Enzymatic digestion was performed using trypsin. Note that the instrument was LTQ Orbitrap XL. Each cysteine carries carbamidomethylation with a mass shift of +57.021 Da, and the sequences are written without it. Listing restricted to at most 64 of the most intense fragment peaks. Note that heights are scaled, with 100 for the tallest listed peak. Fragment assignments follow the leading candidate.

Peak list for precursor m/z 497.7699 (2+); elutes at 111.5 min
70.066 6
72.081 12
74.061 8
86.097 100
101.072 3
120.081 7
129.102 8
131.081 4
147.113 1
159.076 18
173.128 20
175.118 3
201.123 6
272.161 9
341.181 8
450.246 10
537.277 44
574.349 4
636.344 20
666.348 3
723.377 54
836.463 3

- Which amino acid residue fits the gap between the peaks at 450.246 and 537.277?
  That is a gap of 87.031, so it matches serine (S) (residue mass 87.032).

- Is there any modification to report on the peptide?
  The answer is no.

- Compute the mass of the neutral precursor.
  M = (m/z − 1.00728) × 2 = 993.525 Da.

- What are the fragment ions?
  72.081 → Imm-V
74.061 → a1
86.097 → Imm-L/I
120.081 → Imm-F
131.081 → a2
159.076 → b2
173.128 → int(LS-CO)
175.118 → y1
201.123 → int(LS)
272.161 → b3
341.181 → b4-H2O
450.246 → y4
537.277 → y5
636.344 → y6
723.377 → y7
836.463 → y8

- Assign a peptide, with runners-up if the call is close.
  TGLSVSGAFR (99%)